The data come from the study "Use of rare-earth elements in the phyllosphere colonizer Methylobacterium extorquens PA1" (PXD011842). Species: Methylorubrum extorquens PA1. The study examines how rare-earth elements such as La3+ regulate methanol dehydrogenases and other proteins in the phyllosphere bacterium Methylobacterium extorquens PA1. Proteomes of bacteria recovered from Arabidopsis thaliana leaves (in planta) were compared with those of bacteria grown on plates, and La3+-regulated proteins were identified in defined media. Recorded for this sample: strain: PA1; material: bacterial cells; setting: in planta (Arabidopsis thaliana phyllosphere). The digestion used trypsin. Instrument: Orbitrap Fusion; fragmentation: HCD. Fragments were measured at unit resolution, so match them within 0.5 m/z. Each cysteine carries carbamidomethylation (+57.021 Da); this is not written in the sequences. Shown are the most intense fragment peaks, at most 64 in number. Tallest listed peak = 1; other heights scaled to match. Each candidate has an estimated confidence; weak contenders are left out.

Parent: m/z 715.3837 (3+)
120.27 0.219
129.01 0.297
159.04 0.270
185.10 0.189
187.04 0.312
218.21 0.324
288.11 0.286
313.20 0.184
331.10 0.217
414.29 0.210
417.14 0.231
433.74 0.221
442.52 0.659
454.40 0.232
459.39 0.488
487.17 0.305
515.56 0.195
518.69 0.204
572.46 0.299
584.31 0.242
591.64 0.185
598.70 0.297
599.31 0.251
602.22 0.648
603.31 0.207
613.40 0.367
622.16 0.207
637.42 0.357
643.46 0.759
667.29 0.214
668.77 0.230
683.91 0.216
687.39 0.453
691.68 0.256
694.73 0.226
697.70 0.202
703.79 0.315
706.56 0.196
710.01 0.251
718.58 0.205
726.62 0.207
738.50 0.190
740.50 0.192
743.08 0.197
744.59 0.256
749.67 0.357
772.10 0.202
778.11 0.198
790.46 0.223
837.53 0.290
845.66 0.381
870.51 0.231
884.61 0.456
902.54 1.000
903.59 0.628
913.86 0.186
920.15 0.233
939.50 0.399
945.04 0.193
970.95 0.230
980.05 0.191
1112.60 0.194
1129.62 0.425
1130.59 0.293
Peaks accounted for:
218.21,y2 +AK
459.39,y4 +QI
572.46,y5 +I
643.46,y6 +A
744.59,y7 +T
845.66,y8 +T
902.54,y9 +G
749.67,y16++
187.04,b2 +GE
288.11,b3 +T
1129.62,b12
622.16,b13++ +I
884.61,y9-H2O
740.50,y16-H2O++
417.14,b4-H2O
778.11,b17-H2O++
159.04,a2
870.51,a9
120.27,imm(F)
903.59,y9 isotope
1130.59,b12 isotope
Possible peptides:
  GETFLVHGGSSGIGTTAIQIAK (99%)
Molecular formula: C94H154N26O31 | Theoretical neutral mass: 2143.1273 Da | Error: +0.9 ppm | Cleavages seen: 11 of 21 | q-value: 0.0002 | Observed mass: 2143.129 Da | Residues whose order the peaks leave open: G1-E2, F4-V6, H7-G12, Q19-I20, A21-K22